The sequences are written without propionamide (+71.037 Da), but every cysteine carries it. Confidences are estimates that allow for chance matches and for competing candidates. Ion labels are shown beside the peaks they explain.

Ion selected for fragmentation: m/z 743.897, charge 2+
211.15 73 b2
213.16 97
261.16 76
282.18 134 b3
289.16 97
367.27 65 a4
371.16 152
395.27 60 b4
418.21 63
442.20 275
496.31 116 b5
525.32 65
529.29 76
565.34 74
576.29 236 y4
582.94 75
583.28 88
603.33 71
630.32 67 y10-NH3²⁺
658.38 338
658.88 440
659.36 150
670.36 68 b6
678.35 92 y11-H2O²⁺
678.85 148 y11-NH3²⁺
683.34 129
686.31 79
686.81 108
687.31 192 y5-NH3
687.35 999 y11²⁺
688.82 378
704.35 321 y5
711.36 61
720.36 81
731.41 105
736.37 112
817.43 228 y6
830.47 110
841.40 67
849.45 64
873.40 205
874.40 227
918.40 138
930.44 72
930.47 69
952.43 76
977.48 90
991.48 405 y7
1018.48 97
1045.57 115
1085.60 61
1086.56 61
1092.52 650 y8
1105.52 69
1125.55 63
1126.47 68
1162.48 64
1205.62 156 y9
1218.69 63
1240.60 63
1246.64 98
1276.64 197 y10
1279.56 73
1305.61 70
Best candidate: IPAITCIQSQWR (confidence 0.99)
Mods: only the fixed ones; Molecular formula: C66H107N19O18S; Cleavages seen: 8 of 11; Organism: Homo sapiens; Peptide ends: one end was not made by the enzyme

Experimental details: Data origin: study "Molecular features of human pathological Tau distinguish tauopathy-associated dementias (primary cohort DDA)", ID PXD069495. Organism of origin: Homo sapiens. The sample: material: cerebral cortex; clinical group: Alzheimer disease; extract: sarkosyl-insoluble fraction. The protease here was trypsin. Data were collected on timsTOF Pro.